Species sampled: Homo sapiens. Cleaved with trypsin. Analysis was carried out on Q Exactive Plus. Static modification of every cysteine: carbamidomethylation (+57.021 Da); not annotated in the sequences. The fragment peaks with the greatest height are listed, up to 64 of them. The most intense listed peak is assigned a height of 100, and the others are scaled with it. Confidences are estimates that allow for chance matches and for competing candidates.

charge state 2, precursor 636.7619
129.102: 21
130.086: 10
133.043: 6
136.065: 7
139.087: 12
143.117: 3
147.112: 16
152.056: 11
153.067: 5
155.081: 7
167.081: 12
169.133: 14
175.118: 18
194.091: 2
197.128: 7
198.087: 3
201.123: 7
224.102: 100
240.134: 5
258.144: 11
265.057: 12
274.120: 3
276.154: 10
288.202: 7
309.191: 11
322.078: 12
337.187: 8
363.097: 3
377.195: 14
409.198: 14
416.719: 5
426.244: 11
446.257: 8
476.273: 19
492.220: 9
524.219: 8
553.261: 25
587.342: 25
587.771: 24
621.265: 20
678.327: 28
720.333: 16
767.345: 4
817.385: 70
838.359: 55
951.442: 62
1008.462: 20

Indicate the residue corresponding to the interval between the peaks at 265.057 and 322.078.
The match is glycine (G): gap 57.021, residue mass 57.021.

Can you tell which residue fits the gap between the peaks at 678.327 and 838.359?
The residue mass of cysteine (C) with carbamidomethylation is 160.031, which matches the gap of 160.032.

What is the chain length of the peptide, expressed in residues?
A total of 11 residues.

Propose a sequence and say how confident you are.
- S[Phospho]PGLCSDSLEK	99%

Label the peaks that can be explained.
147.112: y1 | 276.154: y2 | 476.273: y4 | 678.327: y6 | 838.359: y7 | 951.442: y8 | 1008.462: y9 | 553.261: y10 2+ | 265.057: b2 | 322.078: b3 | 129.102: y1-H2O | 130.086: y1-NH3 | 258.144: y2-H2O | 167.081: b2-H3PO4 | 224.102: b3-H3PO4 | 337.187: b4-H3PO4 | 587.771: parent-H3PO4 2+ | 155.081: int. PG | 201.123: int. SL | 274.120: int. LC | 363.097: int. CSD | 133.043: imm(C(cam))

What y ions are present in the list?
y1, y2, y4, y6, y7, y8, y9 and y10.

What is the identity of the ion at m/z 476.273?
The signal at m/z 476.273 corresponds to y4, namely the last 4 residues (SLEK), charge 1+.

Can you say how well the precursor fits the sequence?
With a calculated m/z of 636.7625, the error comes to -1.0 ppm.